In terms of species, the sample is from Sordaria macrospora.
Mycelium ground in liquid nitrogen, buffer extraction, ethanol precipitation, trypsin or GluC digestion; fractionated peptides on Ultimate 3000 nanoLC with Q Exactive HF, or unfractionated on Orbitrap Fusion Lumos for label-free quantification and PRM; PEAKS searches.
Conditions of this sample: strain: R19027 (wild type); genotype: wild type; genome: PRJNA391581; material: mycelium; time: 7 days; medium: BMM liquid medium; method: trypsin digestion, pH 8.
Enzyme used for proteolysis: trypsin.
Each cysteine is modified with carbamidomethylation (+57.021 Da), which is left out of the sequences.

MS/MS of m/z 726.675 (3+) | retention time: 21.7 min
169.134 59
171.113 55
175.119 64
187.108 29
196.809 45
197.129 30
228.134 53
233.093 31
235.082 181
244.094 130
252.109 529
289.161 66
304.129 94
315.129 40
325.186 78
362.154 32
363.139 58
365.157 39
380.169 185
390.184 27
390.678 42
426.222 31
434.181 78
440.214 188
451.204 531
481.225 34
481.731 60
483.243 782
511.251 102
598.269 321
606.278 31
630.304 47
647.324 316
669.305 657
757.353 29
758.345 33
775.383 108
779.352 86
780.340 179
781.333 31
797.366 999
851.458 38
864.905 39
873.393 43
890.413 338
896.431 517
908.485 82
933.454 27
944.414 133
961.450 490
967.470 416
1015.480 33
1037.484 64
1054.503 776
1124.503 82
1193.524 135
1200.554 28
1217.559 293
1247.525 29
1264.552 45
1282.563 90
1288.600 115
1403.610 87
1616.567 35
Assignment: NHQAPVQDAYSAVQADGHNR (confidence 99%)
Mods: none | Cleavages seen: 17 of 19 | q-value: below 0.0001 | Protein: Protein kinase domain-containing protein (SMACR_00176, A0A8S9A4I5) | Taxon: Sordaria macrospora | Observed mass: 2177.003 Da | Order not fixed by the main ion series: N1-H2, P5-V6
Peak labels: 175.119 = y1, 289.161 = y2, 426.222 = y3, 483.243 = y4, 598.269 = y5, 669.305 = y6, 797.366 = y7, 896.431 = y8, 967.470 = y9, 1054.503 = y10, 1217.559 = y11, 1288.600 = y12, 252.109 = b2, 380.169 = b3, 451.204 = b4, 647.324 = b6, 775.383 = b7, 890.413 = b8, 961.450 = b9, 481.225 = b9++, 1124.503 = b10, 606.278 = b11++, 779.352 = y7-H2O, 780.340 = y7-NH3, 390.184 = y7-H2O++, 1037.484 = y10-NH3, 235.082 = b2-NH3, 362.154 = b3-H2O, 363.139 = b3-NH3, 434.181 = b4-NH3, 630.304 = b6-NH3, 873.393 = b8-NH3, 944.414 = b9-NH3, 1193.524 = b11-H2O, 933.454 = a9, 169.134 = int PV-CO, 171.113 = int AV, 197.129 = int PV, 228.134 = int VQ, 244.094 = int QD, 315.129 = int QDA, 325.186 = int PVQ, 440.214 = int PVQD, 511.251 = int PVQDA